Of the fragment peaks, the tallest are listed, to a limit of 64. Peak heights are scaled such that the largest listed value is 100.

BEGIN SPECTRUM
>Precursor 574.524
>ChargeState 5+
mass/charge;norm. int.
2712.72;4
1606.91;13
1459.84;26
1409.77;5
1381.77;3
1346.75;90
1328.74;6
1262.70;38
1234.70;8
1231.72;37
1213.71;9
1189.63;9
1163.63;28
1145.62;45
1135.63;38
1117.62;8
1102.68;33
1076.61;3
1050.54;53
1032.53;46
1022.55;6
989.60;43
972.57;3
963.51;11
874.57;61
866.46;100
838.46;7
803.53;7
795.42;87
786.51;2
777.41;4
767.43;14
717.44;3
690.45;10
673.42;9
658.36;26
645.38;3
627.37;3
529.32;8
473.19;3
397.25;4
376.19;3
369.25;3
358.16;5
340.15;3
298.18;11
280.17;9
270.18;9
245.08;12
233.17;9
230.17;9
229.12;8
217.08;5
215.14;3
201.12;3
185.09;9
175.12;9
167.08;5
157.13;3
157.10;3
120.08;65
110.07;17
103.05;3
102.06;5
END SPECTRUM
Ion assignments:
175.12	y1 +R
690.45	y4 +GTK(tmt)
803.53	y5 +I
874.57	y6 +A
989.60	y7 +D
1102.68	y8 +I
1231.72	y9 +E
1346.75	y10 +D
1459.84	y11 +I
1606.91	y12 +F
529.32	b3 +(tmt)-VAE
658.36	b4 +E
795.42	b5 +H
866.46	b6 +A
963.51	b7 +P
1050.54	b8 +S
1163.63	b9 +I
1262.70	b10 +V
1409.77	b11 +F
673.42	y4-NH3
786.51	y5-NH3
972.57	y7-NH3
1213.71	y9-H2O
1328.74	y10-H2O
777.41	b5-H2O
1032.53	b8-H2O
1145.62	b9-H2O
767.43	a5
838.46	a6
1022.55	a8
1135.63	a9
1234.70	a10
1381.77	a11
157.10	int. PS-CO
167.08	int. PS-H2O
185.09	int. PS
201.12	int. SI
217.08	int. DE-CO
229.12	int. ID
245.08	int. DE
280.17	int. PSI-H2O
298.18	int. PSI
340.15	int. IDE-H2O
358.16	int. IDE
376.19	int. FID
397.25	int. PSIV
473.19	int. DEID
102.06	imm. E
110.07	imm. H
120.08	imm. F
230.17	tag ion
Putative peptide: (tmt)-VAEEHAPSIVFIDEIDAIGTK(tmt)R
Match probability: 99%
Modifications: a TMT 6/10/11-plex tag on the N-terminus and a TMT 6/10/11-plex tag on K21; Chemical formula: C123[13C]8H212N30[15N]2O39; Calculated mass: 2867.5799 Da; Share of listed intensity explained: 94%; Cleavages seen: 17 of 21; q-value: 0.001; Protein's organism: Homo sapiens; Residues whose order the peaks leave open: V1-E3, G19-K21

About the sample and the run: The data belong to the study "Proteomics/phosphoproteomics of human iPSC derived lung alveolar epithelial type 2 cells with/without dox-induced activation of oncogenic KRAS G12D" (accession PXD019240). The sample material stems from Homo sapiens. Conditions of this sample: strain: iPSC line with NKX2-1 GFP and SFTPC tdTomato reporters; material: iPSC-derived alveolar epithelial type 2 cells; genotype: doxycycline-inducible KRAS G12D in AAVS1; extract: whole proteome; tmt mix: doxycycline vs vehicle. Peptides were generated by digestion with trypsin. Which instrument? Q Exactive HF-X. The peak lists were processed by MaxQuant, which moves fragments of known charge to their 1+ m/z.